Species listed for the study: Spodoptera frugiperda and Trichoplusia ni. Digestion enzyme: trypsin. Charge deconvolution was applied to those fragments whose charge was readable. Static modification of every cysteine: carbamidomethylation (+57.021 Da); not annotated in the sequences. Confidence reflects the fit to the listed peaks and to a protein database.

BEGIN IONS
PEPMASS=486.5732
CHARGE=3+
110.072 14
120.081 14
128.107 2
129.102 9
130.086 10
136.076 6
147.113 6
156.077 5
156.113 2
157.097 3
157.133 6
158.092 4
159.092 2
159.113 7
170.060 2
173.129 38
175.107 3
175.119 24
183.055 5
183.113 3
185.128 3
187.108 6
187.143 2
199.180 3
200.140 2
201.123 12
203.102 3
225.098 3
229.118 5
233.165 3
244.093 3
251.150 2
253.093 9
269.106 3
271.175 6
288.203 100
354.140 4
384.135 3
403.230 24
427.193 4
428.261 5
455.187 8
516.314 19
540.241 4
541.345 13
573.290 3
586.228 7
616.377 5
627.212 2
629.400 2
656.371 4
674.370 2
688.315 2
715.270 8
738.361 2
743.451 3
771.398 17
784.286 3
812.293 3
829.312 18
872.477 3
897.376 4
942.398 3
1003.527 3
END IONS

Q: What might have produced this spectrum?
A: TTDHMENILDIR
P(correct): 99%

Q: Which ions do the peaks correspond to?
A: Imm-H (110.072); y1-NH3 (158.092); a2 (175.107); y1 (175.119); LD-CO internal (201.123); b2 (203.102); DH-CO internal (225.098); LD internal (229.118); EN internal (244.093); DH internal (253.093); HM internal (269.106); y2-NH3 (271.175); y2 (288.203); TDH internal (354.140); DHM internal (384.135); y3 (403.230); a4 (427.193); b4 (455.187); y4 (516.314); b5 (586.228); y5 (629.400); b6 (715.270); b7-NH3 (812.293); b7 (829.312); y7 (872.477); b8 (942.398); y8 (1003.527)

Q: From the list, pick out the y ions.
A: y1, y2, y3, y4, y5, y7 and y8.

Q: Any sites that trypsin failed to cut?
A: No missed sites.